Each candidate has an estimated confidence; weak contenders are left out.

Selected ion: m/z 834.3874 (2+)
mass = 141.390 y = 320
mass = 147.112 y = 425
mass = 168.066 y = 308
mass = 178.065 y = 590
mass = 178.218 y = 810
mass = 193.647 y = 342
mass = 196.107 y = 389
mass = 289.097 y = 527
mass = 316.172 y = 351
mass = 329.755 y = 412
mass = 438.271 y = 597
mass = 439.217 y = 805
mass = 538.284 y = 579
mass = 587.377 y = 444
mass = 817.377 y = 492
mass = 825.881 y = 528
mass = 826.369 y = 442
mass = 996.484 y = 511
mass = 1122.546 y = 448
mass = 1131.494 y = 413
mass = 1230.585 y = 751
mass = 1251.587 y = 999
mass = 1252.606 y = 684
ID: C[+57.0215]QKEDANGNIVYEK - strong
Mods: carbamidomethylation on C1
Formula: C69H110N20O26S
Theoretical neutral mass: 1666.7621 Da
Mass error: -1.1 ppm
Share of listed intensity explained: 35%
Organism: Homo sapiens
Measured neutral mass: 1666.760 Da
Order taken from the database: C1-Q2, D5-I10, Y12-E13
Assignments: 147.112 [y(1)], 289.097 [b(2)], 439.217 [y(3)], 538.284 [y(4)], 825.881 [p-NH3 2+], 1122.546 [y(10)], 1251.587 [y(11)]

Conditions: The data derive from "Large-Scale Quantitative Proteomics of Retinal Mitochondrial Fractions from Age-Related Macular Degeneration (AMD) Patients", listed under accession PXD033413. This sample is of Homo sapiens origin. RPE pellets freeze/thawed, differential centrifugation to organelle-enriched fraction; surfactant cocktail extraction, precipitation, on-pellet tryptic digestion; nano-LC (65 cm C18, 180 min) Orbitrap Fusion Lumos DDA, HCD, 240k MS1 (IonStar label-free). Experimental condition: material: retinal pigment epithelium, organelle-enriched fraction; clinical group: no AMD (Minnesota Grading System stage 1). Digestion protease: trypsin. Source instrument: Orbitrap Fusion Lumos.